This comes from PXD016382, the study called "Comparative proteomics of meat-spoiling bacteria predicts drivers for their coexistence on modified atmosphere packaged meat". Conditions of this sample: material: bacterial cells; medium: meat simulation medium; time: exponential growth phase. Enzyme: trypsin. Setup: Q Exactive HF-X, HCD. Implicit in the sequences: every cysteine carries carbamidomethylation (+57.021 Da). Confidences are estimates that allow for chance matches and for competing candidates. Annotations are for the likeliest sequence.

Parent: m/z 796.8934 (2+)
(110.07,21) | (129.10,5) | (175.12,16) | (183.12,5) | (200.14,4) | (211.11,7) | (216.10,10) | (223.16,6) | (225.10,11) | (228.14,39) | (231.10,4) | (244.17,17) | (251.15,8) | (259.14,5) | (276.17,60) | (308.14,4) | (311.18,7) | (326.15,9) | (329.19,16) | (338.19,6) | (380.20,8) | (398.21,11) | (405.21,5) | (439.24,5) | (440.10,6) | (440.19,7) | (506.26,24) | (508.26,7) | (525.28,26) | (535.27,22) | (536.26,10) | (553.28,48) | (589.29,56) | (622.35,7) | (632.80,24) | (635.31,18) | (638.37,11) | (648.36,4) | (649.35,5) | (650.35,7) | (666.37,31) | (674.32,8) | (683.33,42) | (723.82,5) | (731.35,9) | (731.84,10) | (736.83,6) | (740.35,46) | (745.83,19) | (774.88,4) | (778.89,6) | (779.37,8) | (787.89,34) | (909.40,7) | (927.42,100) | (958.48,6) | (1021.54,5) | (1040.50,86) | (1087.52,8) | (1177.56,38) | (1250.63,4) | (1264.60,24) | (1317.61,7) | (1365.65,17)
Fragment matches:
110.07  immonium H
175.12  y1
200.14  a2
211.11  b2-NH3
216.10  NT internal
223.16  HI-CO internal
225.10  SH internal
228.14  b2
231.10  ET internal
251.15  HI internal
259.14  y2-NH3
276.17  y2
308.14  TSH-H2O internal
311.18  b3-H2O
326.15  TSH internal
329.19  b3
338.19  SHI internal
380.20  HIE internal
398.21  b7 2+
405.21  y3
439.24  TSHI internal
440.19  NTSH internal
506.26  y4
525.28  a5
535.27  b5-H2O
553.28  b5
589.29  y9 2+
632.80  y10 2+
635.31  y5
638.37  a6
648.36  b6-H2O
666.37  b6
674.32  y11-H2O 2+
683.33  y11 2+
731.35  y12-H2O 2+
731.84  y12-NH3 2+
740.35  y12 2+
787.89  p-H2O 2+
909.40  y7-H2O
927.42  y7
958.48  b8
1040.50  y8
1087.52  b9
1177.56  y9
1264.60  y10
1317.61  b11
1365.65  y11
Leading candidate: INTSHIEYETETR [99%]
Chemical formula: C67H105N19O26; Theoretical neutral mass: 1591.7478 Da; Precursor mass error: +15.3 ppm; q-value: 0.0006; Peptide ends: one end was not made by the enzyme; Order taken from the database: none